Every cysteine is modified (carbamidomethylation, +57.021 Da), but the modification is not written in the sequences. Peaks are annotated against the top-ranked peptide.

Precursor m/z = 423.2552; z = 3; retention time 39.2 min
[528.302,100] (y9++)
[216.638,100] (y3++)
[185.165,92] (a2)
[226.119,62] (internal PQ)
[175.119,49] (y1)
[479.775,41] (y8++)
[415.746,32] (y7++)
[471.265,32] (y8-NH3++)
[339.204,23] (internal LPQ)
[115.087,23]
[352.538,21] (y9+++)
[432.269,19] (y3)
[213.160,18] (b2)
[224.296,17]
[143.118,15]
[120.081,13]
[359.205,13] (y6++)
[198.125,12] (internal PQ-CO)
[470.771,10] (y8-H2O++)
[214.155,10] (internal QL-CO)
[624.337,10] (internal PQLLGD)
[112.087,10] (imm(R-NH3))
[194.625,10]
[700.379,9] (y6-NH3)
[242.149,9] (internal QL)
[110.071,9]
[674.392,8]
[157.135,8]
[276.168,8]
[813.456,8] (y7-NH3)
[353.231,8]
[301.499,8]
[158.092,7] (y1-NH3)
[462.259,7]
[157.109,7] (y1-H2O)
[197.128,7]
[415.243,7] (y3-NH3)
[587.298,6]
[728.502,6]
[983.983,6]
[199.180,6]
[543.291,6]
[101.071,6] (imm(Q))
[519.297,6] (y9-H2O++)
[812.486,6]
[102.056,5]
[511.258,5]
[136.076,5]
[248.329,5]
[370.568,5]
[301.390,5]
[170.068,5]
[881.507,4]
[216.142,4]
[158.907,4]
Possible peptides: {"VLPQLLGDTRR": "99%"}
PTMs: none; Elemental formula: C55H98N18O16; Share of listed intensity explained: 76%; Protein match: HIT domain-containing protein (OGH68_06295, A0ABY6I548); Residues: 168-178; Species: Streptomyces peucetius; Order not shown by the fragments: V1-L2, L6-D8, T9-R10

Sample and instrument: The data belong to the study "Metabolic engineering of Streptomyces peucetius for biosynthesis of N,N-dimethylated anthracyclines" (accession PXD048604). Sampled organism(s): Streptomyces peucetius subsp. caesius. Protease for the digest: trypsin. Recorded with HCD fragmentation (instrument: Q Exactive HF).